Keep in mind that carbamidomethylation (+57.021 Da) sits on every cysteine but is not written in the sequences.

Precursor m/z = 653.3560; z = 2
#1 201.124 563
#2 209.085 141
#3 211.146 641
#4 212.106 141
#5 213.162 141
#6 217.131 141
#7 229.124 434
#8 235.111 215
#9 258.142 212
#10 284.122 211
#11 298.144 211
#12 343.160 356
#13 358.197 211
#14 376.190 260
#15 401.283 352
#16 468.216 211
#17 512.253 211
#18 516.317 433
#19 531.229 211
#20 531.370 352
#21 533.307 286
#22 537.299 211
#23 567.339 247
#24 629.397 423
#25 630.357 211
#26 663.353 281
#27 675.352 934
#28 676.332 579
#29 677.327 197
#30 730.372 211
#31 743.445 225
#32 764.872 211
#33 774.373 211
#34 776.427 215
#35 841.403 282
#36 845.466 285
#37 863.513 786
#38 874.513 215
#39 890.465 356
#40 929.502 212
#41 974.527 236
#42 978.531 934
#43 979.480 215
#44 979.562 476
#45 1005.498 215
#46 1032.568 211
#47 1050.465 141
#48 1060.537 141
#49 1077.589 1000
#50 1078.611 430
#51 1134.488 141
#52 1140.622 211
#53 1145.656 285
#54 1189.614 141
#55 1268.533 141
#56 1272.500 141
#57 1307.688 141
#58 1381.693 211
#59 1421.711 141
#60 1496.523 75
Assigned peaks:
1077.589 y9
978.531 y8
863.513 y7
201.124 a2
516.317 y4
629.397 y5
401.283 y3
376.190 int. FLD
677.327 b6
Best match: EVVDSFLDLIR (confidence 0.99)
Calculated mass: 1304.6976 Da
Precursor error: -0.1 ppm
Intensity explained: 28%
Bonds covered: 6 of 10
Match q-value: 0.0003
Precursor neutral mass: 1304.697 Da
Order not shown by the fragments: E1-V2, S5-F6, L9-R11

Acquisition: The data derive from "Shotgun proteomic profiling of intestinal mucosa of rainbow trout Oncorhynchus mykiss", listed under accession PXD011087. Origin (species): Oncorhynchus mykiss. Recorded for this sample: material: posterior intestinal mucosa; treatment: mock exposure (sterile tryptic soya broth); time: 3 days post exposure; extract: FASP tryptic digest. Enzyme used for proteolysis: trypsin. Instrument of acquisition: TripleTOF 5600.